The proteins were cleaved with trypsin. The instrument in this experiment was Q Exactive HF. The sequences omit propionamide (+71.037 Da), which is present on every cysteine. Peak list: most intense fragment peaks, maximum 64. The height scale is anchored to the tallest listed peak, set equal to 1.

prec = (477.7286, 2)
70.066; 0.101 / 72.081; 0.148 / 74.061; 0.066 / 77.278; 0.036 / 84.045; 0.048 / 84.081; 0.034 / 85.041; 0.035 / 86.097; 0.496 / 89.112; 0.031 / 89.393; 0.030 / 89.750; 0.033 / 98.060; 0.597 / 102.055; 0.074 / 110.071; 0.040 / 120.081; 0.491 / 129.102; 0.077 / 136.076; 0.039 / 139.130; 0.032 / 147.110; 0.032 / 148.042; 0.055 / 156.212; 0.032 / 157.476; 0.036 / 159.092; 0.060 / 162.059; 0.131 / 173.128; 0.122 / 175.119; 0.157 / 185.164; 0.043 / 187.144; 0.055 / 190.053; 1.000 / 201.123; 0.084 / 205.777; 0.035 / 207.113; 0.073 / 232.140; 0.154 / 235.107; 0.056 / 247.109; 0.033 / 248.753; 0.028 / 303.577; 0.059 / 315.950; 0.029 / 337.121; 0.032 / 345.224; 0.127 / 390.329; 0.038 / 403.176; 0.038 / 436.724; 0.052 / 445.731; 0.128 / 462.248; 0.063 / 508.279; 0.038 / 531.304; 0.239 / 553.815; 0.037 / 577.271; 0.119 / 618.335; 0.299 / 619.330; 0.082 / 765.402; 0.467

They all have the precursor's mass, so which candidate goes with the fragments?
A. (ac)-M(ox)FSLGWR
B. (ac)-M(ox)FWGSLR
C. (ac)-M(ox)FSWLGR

Best fit: C

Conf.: very high
Fragment annotation:
190.053 b(1)
86.097 immonium L/I
120.081 immonium F
765.402 y(6)
618.335 y(5)
531.304 y(4)
175.119 y(1)
232.140 y(2)
162.059 a(1)
445.731 precursor-CH4SO++
345.224 y(3)
207.113 int. FS-CO
159.092 immonium W
235.107 int. FS
337.121 b(2)